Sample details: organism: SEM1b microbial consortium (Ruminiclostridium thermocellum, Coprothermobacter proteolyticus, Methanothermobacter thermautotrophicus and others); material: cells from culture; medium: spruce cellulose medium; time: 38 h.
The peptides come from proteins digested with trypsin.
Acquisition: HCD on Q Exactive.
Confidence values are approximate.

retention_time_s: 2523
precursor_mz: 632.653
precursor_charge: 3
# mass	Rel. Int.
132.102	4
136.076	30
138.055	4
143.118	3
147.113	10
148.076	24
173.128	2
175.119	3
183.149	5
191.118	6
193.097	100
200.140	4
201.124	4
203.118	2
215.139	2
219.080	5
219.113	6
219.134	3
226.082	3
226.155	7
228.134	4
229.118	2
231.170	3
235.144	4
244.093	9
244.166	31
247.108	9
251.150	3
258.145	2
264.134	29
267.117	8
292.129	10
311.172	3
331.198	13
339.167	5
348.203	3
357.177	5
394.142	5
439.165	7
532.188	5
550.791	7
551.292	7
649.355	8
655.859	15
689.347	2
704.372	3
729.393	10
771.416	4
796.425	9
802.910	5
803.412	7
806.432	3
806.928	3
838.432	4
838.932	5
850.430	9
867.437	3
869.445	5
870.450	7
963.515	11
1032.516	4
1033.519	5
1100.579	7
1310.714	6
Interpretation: (cam)-YAM(ox)FPLHLNEYLSPK [probable, 85%]
Mods: carbamidomethylation on the N-terminus and oxidation on M3
Chemical formula: C89H130N20O24S
Intensity explained: 72%
Backbone bonds with an ion: 10 of 14
Protein: Uroporphyrinogen decarboxylase (URO-D) domain-containing protein (TEPIRE1_0336, U4QIK4)
Organism: Tepidanaerobacter acetatoxydans
Precursor neutral mass: 1894.937 Da
Residues whose order the peaks leave open: P5-L6, N9-L12
Interpreted peaks: 147.113 y1, 244.166 y2, 331.198 y3, 850.430 y7, 963.515 y8, 1100.579 y9, 550.791 y9++, 1310.714 y11, 655.859 y11++, 729.393 y12++, 802.910 y13++, 838.432 y14++, 292.129 b2, 439.165 b3, 226.155 y2-H2O, 806.432 y14-CH4SO++, 193.097 a1, 264.134 a2, 173.128 int. LS-CO, 200.140 int. LN-CO, 201.124 int. LS, 219.080 int. AM(ox), 226.082 int. NE-H2O, 228.134 int. LN, 244.093 int. NE, 251.150 int. LH, 339.167 int. LNE-H2O, 348.203 int. PLH, 357.177 int. LNE, 704.372 int. PLHLNE, 136.076 Imm-Y, 551.292 y9++ 13C, 803.412 y13++ 13C, 806.928 y14-CH4SO++ 13C, 838.932 y14++ 13C